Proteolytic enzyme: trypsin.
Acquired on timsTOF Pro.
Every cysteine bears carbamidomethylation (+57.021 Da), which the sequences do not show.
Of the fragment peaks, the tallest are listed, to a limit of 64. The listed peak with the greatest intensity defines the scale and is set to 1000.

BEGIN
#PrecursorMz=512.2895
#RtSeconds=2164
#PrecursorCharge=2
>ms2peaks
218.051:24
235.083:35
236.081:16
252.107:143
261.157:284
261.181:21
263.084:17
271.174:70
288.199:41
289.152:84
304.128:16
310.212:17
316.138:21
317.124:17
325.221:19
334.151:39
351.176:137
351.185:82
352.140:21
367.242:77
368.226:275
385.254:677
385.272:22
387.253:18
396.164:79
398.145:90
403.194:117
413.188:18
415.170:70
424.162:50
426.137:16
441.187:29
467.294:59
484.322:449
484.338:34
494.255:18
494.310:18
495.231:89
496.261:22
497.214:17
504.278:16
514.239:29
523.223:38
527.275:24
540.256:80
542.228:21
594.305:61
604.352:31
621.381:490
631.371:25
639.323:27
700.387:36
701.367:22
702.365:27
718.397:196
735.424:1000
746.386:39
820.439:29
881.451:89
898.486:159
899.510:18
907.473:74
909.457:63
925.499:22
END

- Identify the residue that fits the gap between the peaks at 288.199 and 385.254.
  Spacing 97.055 -> proline (P), residue mass 97.053.

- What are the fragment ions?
  288.199 [y2 +LR], 385.254 [y3 +P], 484.322 [y4 +V], 621.381 [y5 +H], 403.194 [b3 +[Gln->pyro-Glu]-QYK], 540.256 [b4 +H], 639.323 [b5 +V], 271.174 [y2-NH3], 367.242 [y3-H2O], 368.226 [y3-NH3], 467.294 [y4-NH3], 604.352 [y5-NH3], 523.223 [b4-NH3], 310.212 [internal VPL]

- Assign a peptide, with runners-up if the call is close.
  [Gln->pyro-Glu]-QYKHVPLR
Probability correct: 99%

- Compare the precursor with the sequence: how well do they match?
  Referenced to the computed m/z of 512.2904, the error is -1.7 ppm.